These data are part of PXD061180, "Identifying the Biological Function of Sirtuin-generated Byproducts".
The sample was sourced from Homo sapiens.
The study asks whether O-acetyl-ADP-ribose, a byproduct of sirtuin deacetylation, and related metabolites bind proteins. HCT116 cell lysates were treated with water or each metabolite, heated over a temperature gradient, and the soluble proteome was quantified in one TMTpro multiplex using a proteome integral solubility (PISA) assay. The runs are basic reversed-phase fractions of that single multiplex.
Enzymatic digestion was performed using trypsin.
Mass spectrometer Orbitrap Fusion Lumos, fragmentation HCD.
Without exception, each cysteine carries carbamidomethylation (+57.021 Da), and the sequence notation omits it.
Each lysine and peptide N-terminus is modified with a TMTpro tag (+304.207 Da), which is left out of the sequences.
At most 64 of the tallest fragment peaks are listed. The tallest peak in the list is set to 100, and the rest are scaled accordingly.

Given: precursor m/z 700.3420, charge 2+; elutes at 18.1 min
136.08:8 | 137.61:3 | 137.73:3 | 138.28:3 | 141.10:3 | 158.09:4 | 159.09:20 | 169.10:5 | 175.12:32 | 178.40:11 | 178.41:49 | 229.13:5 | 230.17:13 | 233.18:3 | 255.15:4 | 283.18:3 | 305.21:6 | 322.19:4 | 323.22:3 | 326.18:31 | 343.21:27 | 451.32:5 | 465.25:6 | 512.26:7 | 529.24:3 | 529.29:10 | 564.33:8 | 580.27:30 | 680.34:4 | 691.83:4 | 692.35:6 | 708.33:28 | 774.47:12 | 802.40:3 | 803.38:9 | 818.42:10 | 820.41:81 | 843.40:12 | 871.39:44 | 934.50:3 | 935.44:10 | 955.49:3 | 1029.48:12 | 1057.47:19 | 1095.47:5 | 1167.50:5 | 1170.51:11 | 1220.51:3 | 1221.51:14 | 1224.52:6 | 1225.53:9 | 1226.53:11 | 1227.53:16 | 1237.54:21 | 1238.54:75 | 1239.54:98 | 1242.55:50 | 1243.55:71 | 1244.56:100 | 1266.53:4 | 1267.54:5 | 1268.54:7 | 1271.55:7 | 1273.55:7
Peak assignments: y_6+ = 820.41 | b_4+ = 871.39 | y_1+ = 175.12 | y_3-NH3+ = 326.18 | b_2+ = 580.27 | b_3+ = 708.33 | y_3+ = 343.21 | immonium W = 159.09 | b_5+ = 1057.47 | a_4+ = 843.40 | a_5+ = 1029.48 | y_4+ = 529.29 | y_7+ = 935.44 | y_6-NH3+ = 803.38 | immonium Y = 136.08 | y_4-NH3+ = 512.26 | intact tag = 305.21 | y_5+ = 692.35 | b_1+ = 465.25 | y_2-NH3+ = 229.13 | y_1-NH3+ = 158.09 | a_3+ = 680.34 | parent-NH3++ = 691.83
Call: CDQYWPAR (99%)
Modifications: only the fixed ones
Share of listed intensity explained: 38%
Backbone bonds with an ion: 6 of 7
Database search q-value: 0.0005
Source protein: Receptor-type tyrosine-protein phosphatase F (PTPRF, P10586)
Protein's organism: Homo sapiens
Residues whose order the peaks leave open: P6-A7